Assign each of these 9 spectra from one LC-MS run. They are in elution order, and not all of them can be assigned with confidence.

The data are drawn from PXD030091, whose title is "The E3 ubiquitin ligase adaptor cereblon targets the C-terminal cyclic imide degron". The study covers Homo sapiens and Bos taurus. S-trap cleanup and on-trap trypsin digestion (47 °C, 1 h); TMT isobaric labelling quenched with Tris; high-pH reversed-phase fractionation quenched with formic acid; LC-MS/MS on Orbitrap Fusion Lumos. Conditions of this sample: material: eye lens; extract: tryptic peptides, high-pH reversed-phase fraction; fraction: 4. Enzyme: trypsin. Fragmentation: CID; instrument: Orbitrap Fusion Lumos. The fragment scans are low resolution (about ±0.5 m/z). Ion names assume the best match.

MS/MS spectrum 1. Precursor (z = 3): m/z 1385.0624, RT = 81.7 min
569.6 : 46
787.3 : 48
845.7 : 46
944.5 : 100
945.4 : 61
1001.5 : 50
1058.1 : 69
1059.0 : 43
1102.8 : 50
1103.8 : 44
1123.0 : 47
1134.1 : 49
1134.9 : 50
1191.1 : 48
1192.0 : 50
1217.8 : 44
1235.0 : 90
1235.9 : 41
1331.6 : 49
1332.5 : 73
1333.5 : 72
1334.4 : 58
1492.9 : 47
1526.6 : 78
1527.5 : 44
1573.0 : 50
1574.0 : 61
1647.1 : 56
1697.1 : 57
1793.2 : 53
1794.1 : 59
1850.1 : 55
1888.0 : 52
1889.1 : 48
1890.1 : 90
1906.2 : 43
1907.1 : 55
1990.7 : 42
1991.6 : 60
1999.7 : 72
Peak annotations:
ion	m/z
y10+	1573.0
y14++	1001.5
y15++	1058.1
y16++	1123.0
y17++	1191.1
y18++	1235.0
y20++	1331.6
y23++	1526.6
y27++	1793.2
y29++	1906.2
b3+	569.6
b5+	845.7
b7+	1102.8
b17++	1134.1
b7+ M+1	1103.8
y10+ M+1	1574.0
Possible peptides:
1. [TMT6plex]-IIIFEQENFQGHSHELN[Deamidated]GPC[Carbamidomethyl]PNLK[TMT6plex]ETGVEK[TMT6plex], 70%

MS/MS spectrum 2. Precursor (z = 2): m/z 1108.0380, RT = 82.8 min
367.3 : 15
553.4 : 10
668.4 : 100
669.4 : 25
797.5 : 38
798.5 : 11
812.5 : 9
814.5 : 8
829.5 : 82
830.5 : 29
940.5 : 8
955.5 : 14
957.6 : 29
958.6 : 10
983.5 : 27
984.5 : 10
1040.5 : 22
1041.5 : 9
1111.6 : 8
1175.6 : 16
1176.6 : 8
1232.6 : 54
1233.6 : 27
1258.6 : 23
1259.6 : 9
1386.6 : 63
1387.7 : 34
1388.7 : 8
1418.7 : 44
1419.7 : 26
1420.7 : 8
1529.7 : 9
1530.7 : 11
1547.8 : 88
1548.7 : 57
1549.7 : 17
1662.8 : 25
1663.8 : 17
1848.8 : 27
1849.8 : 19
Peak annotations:
ion	m/z
y7+	829.5
y8+	957.6
y10+	1175.6
y11+	1232.6
y12+	1418.7
y13+	1547.8
y14+	1662.8
y15+	1848.8
b1+	367.3
b2+	553.4
b3+	668.4
b4+	797.5
b5+	983.5
b6+	1040.5
b7+	1111.6
b8+	1258.6
b9+	1386.6
y7-NH3+	812.5
y8-NH3+	940.5
y13-H2O+	1529.7
y13-NH3+	1530.7
a5+	955.5
b3+ M+1	669.4
b4+ M+1	798.5
y7+ M+1	830.5
y8+ M+1	958.6
b5+ M+1	984.5
b6+ M+1	1041.5
y10+ M+1	1176.6
y11+ M+1	1233.6
b8+ M+1	1259.6
b9+ M+1	1387.7
y12+ M+1	1419.7
y13+ M+1	1548.7
y14+ M+1	1663.8
y15+ M+1	1849.8
Possible peptides:
1. [TMT6plex]-HWN[Deamidated]EWGAFQPQMQAVR, 99%

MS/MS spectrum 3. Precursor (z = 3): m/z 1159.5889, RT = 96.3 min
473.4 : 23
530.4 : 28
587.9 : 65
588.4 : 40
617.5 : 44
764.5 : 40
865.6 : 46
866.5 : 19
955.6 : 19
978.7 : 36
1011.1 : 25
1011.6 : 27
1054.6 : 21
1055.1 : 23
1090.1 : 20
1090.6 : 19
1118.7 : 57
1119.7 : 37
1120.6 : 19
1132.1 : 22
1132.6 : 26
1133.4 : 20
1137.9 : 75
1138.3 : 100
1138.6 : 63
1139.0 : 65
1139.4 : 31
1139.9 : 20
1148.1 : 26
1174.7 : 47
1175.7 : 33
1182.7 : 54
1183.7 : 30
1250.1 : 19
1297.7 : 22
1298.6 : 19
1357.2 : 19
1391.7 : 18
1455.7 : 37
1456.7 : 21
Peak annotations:
ion	m/z
y2+	473.4
y3+	530.4
y4+	617.5
y5+	764.5
y6+	865.6
y7+	978.7
y9+	1182.7
y10+	1297.7
y12+	1455.7
b8++	588.4
b16++	1011.6
b17++	1055.1
b18++	1090.6
b19++	1148.1
b23++	1357.2
y6+ M+1	866.5
y9+ M+1	1183.7
y10+ M+1	1298.6
y12+ M+1	1456.7
Possible peptides:
1. [TMT6plex]-YRLPSN[Deamidated]VDQSALSC[Carbamidomethyl]SLSADGM[Oxidation]LTFSGPK[TMT6plex], 40%
2. [TMT6plex]-YRLPSNVDQ[Deamidated]SALSC[Carbamidomethyl]SLSADGM[Oxidation]LTFSGPK[TMT6plex], 20%
3. [TMT6plex]-YR[Deamidated]LPSNVDQSALSC[Carbamidomethyl]SLSADGM[Oxidation]LTFSGPK[TMT6plex], 10%
4. [TMT6plex]-YRLPSNVDQSALSC[Carbamidomethyl]SLSADGM[Oxidation]LTFSGPK[TMT6plex] via the M+1 peak, 10%

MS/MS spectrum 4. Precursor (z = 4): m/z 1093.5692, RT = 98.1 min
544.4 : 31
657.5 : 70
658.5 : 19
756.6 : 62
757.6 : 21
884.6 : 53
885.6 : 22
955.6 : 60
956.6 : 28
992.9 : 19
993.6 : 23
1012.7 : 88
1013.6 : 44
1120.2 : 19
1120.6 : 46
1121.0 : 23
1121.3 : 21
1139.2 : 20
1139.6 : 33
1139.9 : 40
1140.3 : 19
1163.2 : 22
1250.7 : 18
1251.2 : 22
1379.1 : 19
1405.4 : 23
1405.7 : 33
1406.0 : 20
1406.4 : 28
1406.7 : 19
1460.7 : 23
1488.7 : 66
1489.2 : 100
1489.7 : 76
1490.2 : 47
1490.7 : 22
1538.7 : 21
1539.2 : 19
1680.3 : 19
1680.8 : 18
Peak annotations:
ion	m/z
y17++	1250.7
y19++	1379.1
y20++	1460.7
y21++	1489.2
y21+++	993.6
y22++	1538.7
y24++	1680.3
y24+++	1120.6
y25+++	1139.9
b4+	544.4
b5+	657.5
b6+	756.6
b7+	884.6
b8+	955.6
b9+	1012.7
b5+ M+1	658.5
b6+ M+1	757.6
b7+ M+1	885.6
b8+ M+1	956.6
b9+ M+1	1013.6
Possible peptides:
1. [TMT6plex]-AGSVLVQAGPWVGYEQAN[Ammonia-loss]C[Carbamidomethyl]K[TMT6plex]GEQFVFEK[TMT6plex]GEYPR, 20%
2. [TMT6plex]-AGSVLVQAGPWVGYEQANC[Carbamidomethyl]K[TMT6plex]GEQ[Ammonia-loss]FVFEK[TMT6plex]GEYPR, 10%
Localization is not certain.

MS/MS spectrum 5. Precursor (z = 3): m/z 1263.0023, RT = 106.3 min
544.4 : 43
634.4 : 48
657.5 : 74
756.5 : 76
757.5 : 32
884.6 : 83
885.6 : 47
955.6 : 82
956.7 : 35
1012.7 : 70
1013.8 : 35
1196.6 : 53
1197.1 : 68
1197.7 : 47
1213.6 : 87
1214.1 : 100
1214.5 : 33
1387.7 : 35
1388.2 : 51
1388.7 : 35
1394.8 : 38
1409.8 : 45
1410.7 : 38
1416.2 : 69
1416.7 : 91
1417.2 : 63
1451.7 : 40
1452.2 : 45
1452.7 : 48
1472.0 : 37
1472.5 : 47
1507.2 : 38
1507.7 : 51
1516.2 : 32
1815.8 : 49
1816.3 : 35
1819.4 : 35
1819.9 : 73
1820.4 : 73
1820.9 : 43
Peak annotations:
ion	m/z
y8+	1213.6
y16++	1197.1
y19++	1388.2
y20++	1416.7
y21++	1452.7
y22++	1516.2
b4+	544.4
b5+	657.5
b6+	756.5
b7+	884.6
b8+	955.6
b9+	1012.7
b12+	1394.8
b6+ M+1	757.5
b7+ M+1	885.6
b8+ M+1	956.7
b9+ M+1	1013.8
Possible peptides:
1. [TMT6plex]-AGSVLVQAGPWVGYEQANC[Carbamidomethyl]K[TMT6plex]GEQ[Deamidated]FVFEK[TMT6plex], 40%
2. [TMT6plex]-AGSVLVQAGPWVGYEQANC[Carbamidomethyl]K[TMT6plex]GEQFVFEK[TMT6plex] via the M+1 peak, 35%

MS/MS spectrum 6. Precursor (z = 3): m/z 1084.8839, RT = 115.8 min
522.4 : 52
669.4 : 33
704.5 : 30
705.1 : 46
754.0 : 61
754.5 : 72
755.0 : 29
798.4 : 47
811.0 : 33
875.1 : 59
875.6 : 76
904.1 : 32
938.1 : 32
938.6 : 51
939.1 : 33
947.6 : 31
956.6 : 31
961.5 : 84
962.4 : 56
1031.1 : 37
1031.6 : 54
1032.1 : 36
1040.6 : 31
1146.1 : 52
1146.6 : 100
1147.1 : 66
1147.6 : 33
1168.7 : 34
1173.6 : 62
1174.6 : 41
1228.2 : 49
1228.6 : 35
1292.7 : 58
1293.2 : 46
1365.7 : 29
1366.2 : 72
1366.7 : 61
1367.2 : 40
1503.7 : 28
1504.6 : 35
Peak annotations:
ion	m/z
y4+	522.4
y5+	669.4
y6+	798.4
y7+	961.5
y9+	1173.6
y12+	1503.7
b6+	956.6
b10++	705.1
b11++	754.5
b12++	811.0
b13++	875.6
b14++	904.1
b15++	947.6
b16++	1040.6
b18++	1146.6
b19++	1228.2
b20++	1292.7
b21++	1366.2
b6-H2O+ or b15-H2O++	938.6
y7+ M+1	962.4
y9+ M+1	1174.6
Possible peptides:
1. [TMT6plex]-FHLTEVHSLN[Deamidated]VLEGSWVLYEM[Oxidation]PSYR, 90%

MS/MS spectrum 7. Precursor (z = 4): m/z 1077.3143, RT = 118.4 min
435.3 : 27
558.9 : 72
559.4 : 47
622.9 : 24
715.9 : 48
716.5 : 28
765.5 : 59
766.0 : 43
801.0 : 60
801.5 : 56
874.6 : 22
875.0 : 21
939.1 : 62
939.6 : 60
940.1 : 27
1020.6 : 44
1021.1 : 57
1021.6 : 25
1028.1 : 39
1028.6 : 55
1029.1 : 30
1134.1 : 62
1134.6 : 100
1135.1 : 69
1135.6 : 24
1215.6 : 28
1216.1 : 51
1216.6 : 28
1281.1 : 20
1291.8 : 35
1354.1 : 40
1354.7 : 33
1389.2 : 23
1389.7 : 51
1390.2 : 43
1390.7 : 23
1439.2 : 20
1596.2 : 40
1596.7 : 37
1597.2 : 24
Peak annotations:
ion	m/z
y3+	435.3
y15++	1028.1
y17++	1134.1
y18++	1215.6
y20++	1354.1
y21++	1389.7
y22++	1439.2
y25++	1596.2
b6++	558.9
b8++	622.9
b9++	715.9
b10++	765.5
b11++	801.0
b12++	874.6
b13++	939.1
b14++	1020.6
Possible peptides:
1. [TMT6plex]-SVK[TMT6plex]VEN[Deamidated]GAWVAFEYPDFQGQQFILEK[TMT6plex]GDYPR, 85%

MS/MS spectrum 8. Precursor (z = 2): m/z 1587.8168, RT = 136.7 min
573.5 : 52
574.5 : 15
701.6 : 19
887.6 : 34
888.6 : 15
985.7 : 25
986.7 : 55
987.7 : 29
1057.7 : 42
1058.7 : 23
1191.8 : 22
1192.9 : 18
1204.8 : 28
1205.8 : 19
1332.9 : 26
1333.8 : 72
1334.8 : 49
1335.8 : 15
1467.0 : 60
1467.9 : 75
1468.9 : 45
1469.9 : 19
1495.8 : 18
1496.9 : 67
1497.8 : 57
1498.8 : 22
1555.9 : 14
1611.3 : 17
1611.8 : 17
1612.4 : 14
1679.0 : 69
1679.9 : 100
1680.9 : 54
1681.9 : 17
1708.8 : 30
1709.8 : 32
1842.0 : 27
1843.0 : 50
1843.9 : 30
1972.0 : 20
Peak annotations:
ion	m/z
y8+	1191.8
y10+	1467.0
y12+	1679.0
y13+	1842.0
b3+	573.5
b5+	701.6
b6+	887.6
b7+	986.7
b8+	1057.7
b9+	1204.8
b10+	1333.8
b11+	1496.9
b13+	1708.8
b3+ M+1	574.5
b6+ M+1	888.6
b7+ M+1	987.7
b8+ M+1	1058.7
y8+ M+1	1192.9
b9+ M+1	1205.8
b10+ M+1	1334.8
b11+ M+1	1497.8
b13+ M+1	1709.8
Possible peptides:
1. [TMT6plex]-VEN[Deamidated]GAWVAFEYPDFQGQQFILEK[TMT6plex], 85%

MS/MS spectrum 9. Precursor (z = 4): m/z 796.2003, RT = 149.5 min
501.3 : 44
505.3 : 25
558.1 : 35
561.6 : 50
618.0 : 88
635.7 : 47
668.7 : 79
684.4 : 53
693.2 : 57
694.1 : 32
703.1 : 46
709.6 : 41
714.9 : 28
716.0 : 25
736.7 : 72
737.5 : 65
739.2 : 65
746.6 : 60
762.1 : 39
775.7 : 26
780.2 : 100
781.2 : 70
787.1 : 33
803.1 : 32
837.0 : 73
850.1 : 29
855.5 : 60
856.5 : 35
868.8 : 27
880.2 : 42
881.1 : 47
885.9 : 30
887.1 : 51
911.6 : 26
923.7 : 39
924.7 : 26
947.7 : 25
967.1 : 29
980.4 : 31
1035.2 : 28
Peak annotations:
ion	m/z
y14++	837.0
b15++	855.5
b17-H2O++ or y26+++	947.7
Possible peptides:
1. [TMT6plex]-IPADVDPLAITSSLSSDGVLTVN[Deamidated]GPRK[TMT6plex], 35%